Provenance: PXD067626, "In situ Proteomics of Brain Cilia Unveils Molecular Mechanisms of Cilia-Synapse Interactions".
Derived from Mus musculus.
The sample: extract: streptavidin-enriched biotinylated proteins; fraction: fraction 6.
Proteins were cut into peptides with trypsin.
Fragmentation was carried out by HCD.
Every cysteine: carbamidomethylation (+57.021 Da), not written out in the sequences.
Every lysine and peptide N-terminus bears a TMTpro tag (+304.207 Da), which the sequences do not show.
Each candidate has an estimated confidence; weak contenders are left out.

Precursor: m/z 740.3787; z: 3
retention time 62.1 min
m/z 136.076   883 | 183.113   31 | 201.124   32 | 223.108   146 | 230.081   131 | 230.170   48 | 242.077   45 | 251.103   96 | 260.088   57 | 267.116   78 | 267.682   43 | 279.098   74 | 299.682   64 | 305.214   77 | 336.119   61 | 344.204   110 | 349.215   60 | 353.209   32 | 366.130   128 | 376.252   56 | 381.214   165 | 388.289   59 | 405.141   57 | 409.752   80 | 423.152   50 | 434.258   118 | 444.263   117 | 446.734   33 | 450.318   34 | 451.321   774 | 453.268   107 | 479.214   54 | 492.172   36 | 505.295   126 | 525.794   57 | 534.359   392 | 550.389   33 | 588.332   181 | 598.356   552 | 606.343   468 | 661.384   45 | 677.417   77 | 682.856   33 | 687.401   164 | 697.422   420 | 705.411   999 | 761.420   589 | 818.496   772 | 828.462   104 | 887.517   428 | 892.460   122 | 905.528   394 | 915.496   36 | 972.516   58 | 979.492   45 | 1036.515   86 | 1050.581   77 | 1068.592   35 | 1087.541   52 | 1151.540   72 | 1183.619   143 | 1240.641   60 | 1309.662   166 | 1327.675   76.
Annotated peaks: {"451.321": "y1", "598.356": "y2", "299.682": "y2^2+", "761.420": "y3", "381.214": "y3^2+", "892.460": "y4", "446.734": "y4^2+", "979.492": "y5", "1036.515": "y6", "1151.540": "y7", "434.258": "b1", "505.295": "b2", "606.343": "b3", "705.411": "b4", "818.496": "b5", "905.528": "b6", "1068.592": "b7", "1183.619": "b8", "1240.641": "b9", "1327.675": "b10", "534.359": "y2-CH4SO", "267.682": "y2-CH4SO^2+", "697.422": "y3-CH4SO", "349.215": "y3-CH4SO^2+", "828.462": "y4-CH4SO", "915.496": "y5-CH4SO", "972.516": "y6-CH4SO", "1087.541": "y7-CH4SO", "588.332": "b3-H2O", "687.401": "b4-H2O", "887.517": "b6-H2O", "1050.581": "b7-H2O", "1309.662": "b10-H2O", "677.417": "a4", "183.113": "TV-H2O internal", "201.124": "TV internal", "223.108": "SY-CO internal", "242.077": "DGS-H2O internal", "251.103": "SY internal", "260.088": "DGS internal", "279.098": "YD internal", "336.119": "YDG internal", "366.130": "SYD internal", "423.152": "SYDG internal", "479.214": "LSYD internal", "136.076": "immonium Y", "305.214": "intact tag"}
First choice: EATVLSYDGSMYM(+15.99)K
Conf.: highly likely
Chemical formula: C85[13C]14H157N17[15N]4O31S2
Theoretical neutral mass: 2218.1147 Da
Error: -0.2 ppm
Share of listed intensity explained: 90%
Cleavages seen: 13 of 13
Measured neutral mass: 2218.114 Da